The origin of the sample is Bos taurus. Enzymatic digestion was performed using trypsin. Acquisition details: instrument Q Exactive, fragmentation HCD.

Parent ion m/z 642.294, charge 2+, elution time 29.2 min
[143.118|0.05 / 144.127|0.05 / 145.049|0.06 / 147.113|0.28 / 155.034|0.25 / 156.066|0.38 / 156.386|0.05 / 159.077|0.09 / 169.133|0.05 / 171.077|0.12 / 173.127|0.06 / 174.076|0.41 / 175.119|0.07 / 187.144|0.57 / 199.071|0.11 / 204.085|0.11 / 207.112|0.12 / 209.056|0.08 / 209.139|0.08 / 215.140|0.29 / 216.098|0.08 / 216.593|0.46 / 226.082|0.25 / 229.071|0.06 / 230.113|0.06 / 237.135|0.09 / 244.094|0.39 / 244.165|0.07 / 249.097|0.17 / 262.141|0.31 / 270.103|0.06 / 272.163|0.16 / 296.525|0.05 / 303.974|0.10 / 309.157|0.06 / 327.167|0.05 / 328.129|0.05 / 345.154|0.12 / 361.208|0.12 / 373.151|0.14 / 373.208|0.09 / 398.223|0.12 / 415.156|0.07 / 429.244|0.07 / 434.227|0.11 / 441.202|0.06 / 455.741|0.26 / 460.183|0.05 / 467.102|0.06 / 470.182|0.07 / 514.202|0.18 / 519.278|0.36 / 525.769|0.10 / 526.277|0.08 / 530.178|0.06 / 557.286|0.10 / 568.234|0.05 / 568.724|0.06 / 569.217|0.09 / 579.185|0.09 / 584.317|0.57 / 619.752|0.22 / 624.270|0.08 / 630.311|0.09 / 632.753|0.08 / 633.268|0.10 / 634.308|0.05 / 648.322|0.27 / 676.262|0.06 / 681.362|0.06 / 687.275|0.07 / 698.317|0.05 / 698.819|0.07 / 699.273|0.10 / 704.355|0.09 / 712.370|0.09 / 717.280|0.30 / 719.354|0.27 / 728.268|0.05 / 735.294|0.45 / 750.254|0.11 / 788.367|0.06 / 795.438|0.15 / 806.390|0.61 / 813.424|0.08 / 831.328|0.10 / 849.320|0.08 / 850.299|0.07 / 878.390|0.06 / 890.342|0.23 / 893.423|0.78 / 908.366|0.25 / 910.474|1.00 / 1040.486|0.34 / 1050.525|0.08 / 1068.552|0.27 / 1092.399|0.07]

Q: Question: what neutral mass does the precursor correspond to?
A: By the relation M = (m/z − 1.00728) × 2, M is 1282.573 Da.

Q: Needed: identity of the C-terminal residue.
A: Residue: lysine (K).

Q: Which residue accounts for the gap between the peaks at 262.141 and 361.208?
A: Observed difference: 99.067. Matching residue: valine (V). Residue mass: 99.068.

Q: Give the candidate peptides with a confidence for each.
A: ENFSSAEGTVDK
Confidence: 0.99
Alternatives: none close

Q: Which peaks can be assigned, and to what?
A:
y9	893.423
y8	806.390
b2	244.094
y5	519.278
y10	1040.486
y2	262.141
y1	147.113
y7	719.354
y6	648.322
b2-H2O	226.082
b3-H2O	373.151
y3	361.208
y6-H2O	630.311
a2	216.098
b4-H2O	460.183

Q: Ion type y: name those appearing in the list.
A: y1, y2, y3, y5, y6, y7, y8, y9 and y10.

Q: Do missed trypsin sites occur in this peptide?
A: No.

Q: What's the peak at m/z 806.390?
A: m/z 806.390 is due to y8, that is, the last 8 residues (SAEGTVDK), charge 1+.